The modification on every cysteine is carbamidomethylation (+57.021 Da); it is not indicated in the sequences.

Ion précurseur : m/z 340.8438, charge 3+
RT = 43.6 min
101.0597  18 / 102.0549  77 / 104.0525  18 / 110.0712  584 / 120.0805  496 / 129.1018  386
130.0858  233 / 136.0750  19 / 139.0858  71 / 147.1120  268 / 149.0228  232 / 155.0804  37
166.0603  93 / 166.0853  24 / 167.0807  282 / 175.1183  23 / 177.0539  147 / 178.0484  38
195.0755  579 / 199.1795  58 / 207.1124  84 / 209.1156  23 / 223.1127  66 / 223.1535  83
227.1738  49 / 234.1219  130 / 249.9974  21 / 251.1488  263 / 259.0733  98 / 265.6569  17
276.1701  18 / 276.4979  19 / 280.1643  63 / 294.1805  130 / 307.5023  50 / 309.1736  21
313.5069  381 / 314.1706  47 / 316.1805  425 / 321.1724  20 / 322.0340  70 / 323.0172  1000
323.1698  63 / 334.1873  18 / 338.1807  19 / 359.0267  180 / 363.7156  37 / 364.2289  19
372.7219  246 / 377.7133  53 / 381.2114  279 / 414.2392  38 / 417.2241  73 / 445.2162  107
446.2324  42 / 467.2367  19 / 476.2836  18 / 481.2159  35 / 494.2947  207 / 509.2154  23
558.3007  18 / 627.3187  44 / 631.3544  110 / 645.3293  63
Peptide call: EM[Oxidation]IHLSFK 99%
PTMs: oxidation on M2 | Molecular formula: C46H73N11O13S | Intensity explained: 43% | Backbone bonds with an ion: 6 of 7 | Protein: Izumo sperm-egg fusion protein 3 (IZUMO3, Q5VZ72) | Taxon: Homo sapiens | Measured neutral mass: 1019.510 Da | Residues whose order the peaks leave open: E1-M2
Annotation: 110.0712 immonium H, 120.0805 immonium F, 316.1805 y(5)^2, 129.1018 y(1)-H2O, 381.2114 y(3), 147.1120 y(1), 372.7219 y(6)^2, 130.0858 y(1)-NH3, 494.2947 y(4), 294.1805 y(2), 631.3544 y(5), 259.0733 b(2)-H2O, 102.0549 a(1), 363.7156 y(6)-H2O^2, 509.2154 b(4)-H2O, 338.1807 int(HLS), 476.2836 y(4)-H2O, 104.0525 immonium M, 276.1701 y(2)-H2O

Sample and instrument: This sample is of Homo sapiens origin. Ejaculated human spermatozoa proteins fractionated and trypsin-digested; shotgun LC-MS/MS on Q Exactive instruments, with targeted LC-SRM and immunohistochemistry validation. Proteins were digested with trypsin. The fragments were produced by HCD.